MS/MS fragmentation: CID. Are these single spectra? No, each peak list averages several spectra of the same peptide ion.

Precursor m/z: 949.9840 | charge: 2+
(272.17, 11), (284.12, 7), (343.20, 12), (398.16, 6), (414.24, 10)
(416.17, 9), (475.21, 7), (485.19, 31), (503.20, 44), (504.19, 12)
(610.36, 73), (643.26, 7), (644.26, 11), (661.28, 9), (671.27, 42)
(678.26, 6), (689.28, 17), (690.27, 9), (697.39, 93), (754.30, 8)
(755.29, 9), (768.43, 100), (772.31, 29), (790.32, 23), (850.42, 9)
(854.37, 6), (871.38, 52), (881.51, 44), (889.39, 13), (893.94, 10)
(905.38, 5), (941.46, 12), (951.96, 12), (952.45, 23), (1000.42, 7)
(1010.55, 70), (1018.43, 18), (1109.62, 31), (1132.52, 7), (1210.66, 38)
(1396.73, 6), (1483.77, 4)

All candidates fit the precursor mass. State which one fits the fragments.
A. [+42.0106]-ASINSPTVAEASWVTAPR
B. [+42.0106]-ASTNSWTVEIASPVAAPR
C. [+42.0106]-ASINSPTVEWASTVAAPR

B, i.e. [+42.0106]-ASTNSWTVEIASPVAAPR.

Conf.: 99%
Peaks accounted for: [(272.17, "y2"), (343.20, "y3"), (414.24, "y4"), (610.36, "y6"), (697.39, "y7"), (768.43, "y8"), (881.51, "y9"), (1010.55, "y10"), (1109.62, "y11"), (1210.66, "y12"), (1396.73, "y13"), (1483.77, "y14"), (416.17, "b4"), (503.20, "b5"), (689.28, "b6"), (790.32, "b7"), (889.39, "b8"), (1018.43, "b9"), (284.12, "b3-H2O"), (398.16, "b4-H2O"), (485.19, "b5-H2O"), (671.27, "b6-H2O"), (772.31, "b7-H2O"), (871.38, "b8-H2O"), (1000.42, "b9-H2O"), (475.21, "a5"), (661.28, "a6"), (941.46, "prec-NH3++"), (690.27, "b6 isotope")]